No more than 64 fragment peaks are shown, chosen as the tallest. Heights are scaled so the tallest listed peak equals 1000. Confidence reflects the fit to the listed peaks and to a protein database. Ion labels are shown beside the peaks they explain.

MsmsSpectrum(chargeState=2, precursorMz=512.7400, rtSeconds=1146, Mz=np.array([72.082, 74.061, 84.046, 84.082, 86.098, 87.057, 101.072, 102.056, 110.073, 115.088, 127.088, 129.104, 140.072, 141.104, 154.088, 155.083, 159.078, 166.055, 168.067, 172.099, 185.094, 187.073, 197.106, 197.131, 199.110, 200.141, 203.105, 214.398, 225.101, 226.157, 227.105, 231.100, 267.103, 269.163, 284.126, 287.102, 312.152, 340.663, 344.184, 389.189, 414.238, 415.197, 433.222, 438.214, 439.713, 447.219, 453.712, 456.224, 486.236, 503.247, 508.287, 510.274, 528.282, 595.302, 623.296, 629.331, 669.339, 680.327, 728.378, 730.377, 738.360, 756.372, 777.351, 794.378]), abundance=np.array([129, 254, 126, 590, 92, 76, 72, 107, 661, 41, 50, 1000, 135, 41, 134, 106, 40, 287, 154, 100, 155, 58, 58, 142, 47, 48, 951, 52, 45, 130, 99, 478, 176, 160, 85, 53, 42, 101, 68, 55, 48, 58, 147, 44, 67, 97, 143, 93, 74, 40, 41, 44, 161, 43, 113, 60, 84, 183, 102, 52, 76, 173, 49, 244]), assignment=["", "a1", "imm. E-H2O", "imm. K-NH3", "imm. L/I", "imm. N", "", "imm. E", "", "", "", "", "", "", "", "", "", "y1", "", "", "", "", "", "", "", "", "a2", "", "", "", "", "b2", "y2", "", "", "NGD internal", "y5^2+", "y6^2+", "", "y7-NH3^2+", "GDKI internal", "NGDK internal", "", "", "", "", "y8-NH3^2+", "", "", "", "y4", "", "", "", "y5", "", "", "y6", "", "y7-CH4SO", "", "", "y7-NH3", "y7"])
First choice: TENGDKITM[Oxidation]
Assignment confidence: secure, 99%
Molecular formula: C40H69N11O18S; Calculated monoisotopic mass: 1023.4543 Da; Precursor mass error: +10.9 ppm; Cleavages seen: 6 of 8; Protein: ETS-related transcription factor Elf-2 (ELF2, Q15723); Residues: 446-454; Species: Homo sapiens; Measured neutral mass: 1023.465 Da

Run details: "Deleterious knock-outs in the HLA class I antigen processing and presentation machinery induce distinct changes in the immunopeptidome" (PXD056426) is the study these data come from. Sample from Homo sapiens. Conditions of this sample: strain: HAP1; material: cultured cells; extract: HLA class I immunopeptides (W6/32 immunoprecipitation). The experiment did not involve protease digestion of the sample. The peptide ions were fragmented by HCD; the mass spectrometer was Q Exactive HF.